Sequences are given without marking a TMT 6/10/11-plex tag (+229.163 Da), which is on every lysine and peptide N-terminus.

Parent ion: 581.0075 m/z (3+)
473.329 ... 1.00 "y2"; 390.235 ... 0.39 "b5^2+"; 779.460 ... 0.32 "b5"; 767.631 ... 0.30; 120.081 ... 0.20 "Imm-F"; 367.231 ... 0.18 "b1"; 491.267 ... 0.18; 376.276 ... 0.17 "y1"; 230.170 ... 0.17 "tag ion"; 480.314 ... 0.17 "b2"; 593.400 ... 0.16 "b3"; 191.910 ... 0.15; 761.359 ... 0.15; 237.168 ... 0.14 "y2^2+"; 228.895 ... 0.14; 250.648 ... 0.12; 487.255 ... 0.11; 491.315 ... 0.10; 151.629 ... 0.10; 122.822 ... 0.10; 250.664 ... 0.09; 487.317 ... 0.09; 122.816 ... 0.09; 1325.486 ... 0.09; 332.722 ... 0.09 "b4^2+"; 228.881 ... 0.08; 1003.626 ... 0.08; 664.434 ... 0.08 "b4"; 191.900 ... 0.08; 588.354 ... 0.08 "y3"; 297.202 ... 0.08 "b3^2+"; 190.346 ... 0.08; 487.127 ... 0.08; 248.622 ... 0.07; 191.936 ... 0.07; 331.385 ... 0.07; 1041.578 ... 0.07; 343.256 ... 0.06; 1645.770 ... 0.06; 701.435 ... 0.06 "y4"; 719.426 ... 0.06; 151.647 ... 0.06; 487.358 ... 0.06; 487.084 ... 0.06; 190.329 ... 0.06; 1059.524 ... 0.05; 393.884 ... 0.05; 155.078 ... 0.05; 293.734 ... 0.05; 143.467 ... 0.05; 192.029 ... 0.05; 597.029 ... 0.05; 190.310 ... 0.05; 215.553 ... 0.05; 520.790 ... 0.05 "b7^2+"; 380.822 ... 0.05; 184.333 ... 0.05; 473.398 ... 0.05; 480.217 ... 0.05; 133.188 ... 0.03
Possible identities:
1. HILADFNLDPK	very strong
Mods: only the fixed ones
Monoisotopic mass: 1739.9976 Da
Error: +1.8 ppm
Precursor neutral mass: 1740.001 Da

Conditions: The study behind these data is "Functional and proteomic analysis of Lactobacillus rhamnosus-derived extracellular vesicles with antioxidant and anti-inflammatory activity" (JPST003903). Organism: Lacticaseibacillus rhamnosus. The sample: strain: BS-Pro-8 (KCTC 15876BP); material: bacterial vesicles (extracellular vesicles and cell-derived vesicles, pooled); method: TMT 6-plex, nano-LC C18, Orbitrap Exploris 480; tmt channels: extracellular vesicles and cell-derived vesicles. Digestion protease: trypsin. Dissociation method: HCD.